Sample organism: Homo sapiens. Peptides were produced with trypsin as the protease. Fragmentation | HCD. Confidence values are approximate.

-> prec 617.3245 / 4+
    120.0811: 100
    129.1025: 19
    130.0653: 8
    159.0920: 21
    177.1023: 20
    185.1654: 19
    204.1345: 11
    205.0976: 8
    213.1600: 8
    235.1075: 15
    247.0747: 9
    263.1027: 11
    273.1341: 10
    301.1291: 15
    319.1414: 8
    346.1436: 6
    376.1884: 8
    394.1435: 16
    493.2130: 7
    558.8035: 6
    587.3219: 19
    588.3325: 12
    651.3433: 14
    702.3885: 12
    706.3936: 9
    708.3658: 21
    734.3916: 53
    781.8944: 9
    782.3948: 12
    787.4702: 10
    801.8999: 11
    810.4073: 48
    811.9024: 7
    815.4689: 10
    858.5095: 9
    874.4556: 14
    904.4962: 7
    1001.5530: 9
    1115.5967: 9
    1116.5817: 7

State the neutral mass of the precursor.
Neutral mass = 4 × (m/z − 1.00728) = 2465.269 Da.

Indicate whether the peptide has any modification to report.
Modifications to report: none.

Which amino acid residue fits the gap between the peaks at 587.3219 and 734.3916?
The peaks are 147.0697 apart, matching phenylalanine (F) with residue mass 147.0684.

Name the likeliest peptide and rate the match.
- KIVMDFLGFNWNWINKQQGK: firm

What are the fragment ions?
204.1345,y2
702.3885,y6
815.4689,y7
1001.5530,y8
1115.5967,y9
651.3433,y10^2+
708.3658,y11^2+
781.8944,y12^2+
810.4073,y13^2+
587.3219,b5
734.3916,b6
904.4962,b8
129.1025,y1-18
801.8999,y13-17^2+
706.3936,a6
177.1023,int(GF-28)
185.1654,int(IV-28)
205.0976,int(GF)
213.1600,int(IV)
235.1075,int(DF-28)
247.0747,int(MD)
263.1027,int(DF)
273.1341,int(NW-28)
301.1291,int(NW)
319.1414,int(GFN)
346.1436,int(VMD)
376.1884,int(DFL)
394.1435,int(MDF)
493.2130,int(VMDF)
120.0811,immonium F
159.0920,immonium W
782.3948,y12^2+ 13C

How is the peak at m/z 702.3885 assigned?
m/z 702.3885 represents y6, namely the last 6 residues (NKQQGK), charge 1+.

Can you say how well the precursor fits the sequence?
The error is +0.4 ppm relative to the theoretical m/z of 617.3242.

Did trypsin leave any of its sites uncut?
2, after K1 and K16.

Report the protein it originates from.
Hypoxia-inducible factor 1-alpha inhibitor (HIF1AN, Q9NWT6), residues 157 to 176.